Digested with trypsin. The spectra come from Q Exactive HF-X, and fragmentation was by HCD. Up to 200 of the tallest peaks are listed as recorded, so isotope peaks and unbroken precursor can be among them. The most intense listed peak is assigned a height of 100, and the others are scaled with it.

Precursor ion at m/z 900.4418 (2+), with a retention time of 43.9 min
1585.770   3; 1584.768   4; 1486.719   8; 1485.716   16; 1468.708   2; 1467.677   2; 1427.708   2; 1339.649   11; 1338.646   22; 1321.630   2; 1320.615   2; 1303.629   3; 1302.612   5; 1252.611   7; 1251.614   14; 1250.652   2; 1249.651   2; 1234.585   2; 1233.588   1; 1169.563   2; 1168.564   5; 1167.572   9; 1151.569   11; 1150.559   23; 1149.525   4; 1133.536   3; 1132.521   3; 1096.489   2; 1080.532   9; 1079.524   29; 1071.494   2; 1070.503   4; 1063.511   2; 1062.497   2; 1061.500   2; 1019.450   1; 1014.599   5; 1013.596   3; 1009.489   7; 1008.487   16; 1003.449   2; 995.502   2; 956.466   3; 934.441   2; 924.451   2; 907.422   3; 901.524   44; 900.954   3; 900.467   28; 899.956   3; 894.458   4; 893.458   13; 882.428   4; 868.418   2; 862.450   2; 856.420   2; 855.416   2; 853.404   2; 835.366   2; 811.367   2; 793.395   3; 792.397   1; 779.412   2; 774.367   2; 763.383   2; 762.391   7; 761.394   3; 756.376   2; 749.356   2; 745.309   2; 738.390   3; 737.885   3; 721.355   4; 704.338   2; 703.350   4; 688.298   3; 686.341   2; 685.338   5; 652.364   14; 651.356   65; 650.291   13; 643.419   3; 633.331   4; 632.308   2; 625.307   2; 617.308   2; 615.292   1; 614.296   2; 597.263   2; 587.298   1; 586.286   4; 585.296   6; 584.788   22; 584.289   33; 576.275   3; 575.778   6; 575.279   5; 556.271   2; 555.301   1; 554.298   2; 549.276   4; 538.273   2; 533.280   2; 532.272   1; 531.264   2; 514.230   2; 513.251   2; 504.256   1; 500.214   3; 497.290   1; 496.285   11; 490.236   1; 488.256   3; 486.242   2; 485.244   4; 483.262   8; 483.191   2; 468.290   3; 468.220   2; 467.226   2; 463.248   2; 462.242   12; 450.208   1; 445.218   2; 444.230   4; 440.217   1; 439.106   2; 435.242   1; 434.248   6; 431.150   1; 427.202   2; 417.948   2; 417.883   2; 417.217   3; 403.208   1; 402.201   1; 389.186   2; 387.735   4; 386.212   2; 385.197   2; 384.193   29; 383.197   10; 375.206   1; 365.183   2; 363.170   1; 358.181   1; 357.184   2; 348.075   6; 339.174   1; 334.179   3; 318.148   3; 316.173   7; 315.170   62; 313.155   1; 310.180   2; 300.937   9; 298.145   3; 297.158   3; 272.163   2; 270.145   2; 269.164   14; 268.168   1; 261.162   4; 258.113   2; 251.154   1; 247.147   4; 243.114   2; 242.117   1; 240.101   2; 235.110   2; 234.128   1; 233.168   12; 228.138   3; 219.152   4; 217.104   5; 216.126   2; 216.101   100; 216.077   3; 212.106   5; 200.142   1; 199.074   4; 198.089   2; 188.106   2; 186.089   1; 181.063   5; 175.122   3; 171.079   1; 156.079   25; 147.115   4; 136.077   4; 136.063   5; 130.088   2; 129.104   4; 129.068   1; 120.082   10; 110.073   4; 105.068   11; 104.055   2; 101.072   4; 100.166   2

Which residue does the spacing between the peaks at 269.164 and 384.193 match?
Between the peaks lies a gap of 115.029, matching aspartate (D), for which the residue mass is 115.027.

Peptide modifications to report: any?
None to report.

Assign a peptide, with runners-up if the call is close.
SQVFSTAADNQPAVDIH
Est. probability: 99%

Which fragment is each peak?
101.072 = immonium Q, 110.073 = immonium H, 120.082 = immonium F, 156.079 = y1, 188.106 = a2, 198.089 = b2-H2O, 199.074 = b2-NH3, 200.142 = internal QV-CO, 216.101 = b2, 217.104 = b2 iso1, 219.152 = internal VF-CO, 228.138 = internal QV, 235.110 = internal FS, 243.114 = internal NQ, 247.147 = internal VF, 251.154 = y2-H2O, 258.113 = internal AAD, 268.168 = internal PAV, 269.164 = y2, 297.158 = b3-H2O, 298.145 = b3-NH3, 315.170 = b3, 316.173 = b3 iso1, 334.179 = internal VFS, 375.206 = internal QVF, 383.197 = internal PAVD, 384.193 = y3, 385.197 = y3 iso1, 434.248 = a4, 444.230 = b4-H2O, 445.218 = b4-NH3, 462.242 = b4, 463.248 = b4 iso1, 483.262 = y4, 496.285 = internal PAVDI, 497.290 = internal PAVDI iso1, 531.264 = b5-H2O, 532.272 = b5-H2O iso1, 549.276 = b5, 554.298 = y5, 555.301 = y5 iso1, 575.778 = y11^2, 576.275 = y11^2 iso1, 617.308 = y12-H2O^2, 632.308 = b6-H2O, 651.356 = y6, 652.364 = y6 iso1, 703.350 = b7-H2O, 704.338 = b7-NH3, 721.355 = b7, 761.394 = y7-H2O, 762.391 = y7-NH3, 779.412 = y7, 792.397 = b8, 893.458 = y8, 894.458 = y8 iso1, 907.422 = b9, 1003.449 = b10-H2O, 1008.487 = y9, 1009.489 = y9 iso1, 1061.500 = y10-H2O, 1062.497 = y10-NH3, 1079.524 = y10, 1080.532 = y10 iso1, 1149.525 = b11, 1150.559 = y11, 1151.569 = y11 iso1, 1233.588 = y12-H2O, 1234.585 = y12-NH3, 1251.614 = y12, 1252.611 = y12 iso1, 1338.646 = y13, 1339.649 = y13 iso1, 1468.708 = y14-NH3, 1485.716 = y14, 1486.719 = y14 iso1, 1584.768 = y15, 1585.770 = y15 iso1

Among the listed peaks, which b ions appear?
b2, b3, b4, b5, b7, b8, b9 and b11.

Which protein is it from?
Chaperone protein DnaK (dnaK, A0AB35FWL2, Leuconostoc gelidum), residues 394 to 410 (other genes whose proteins hold it: 1).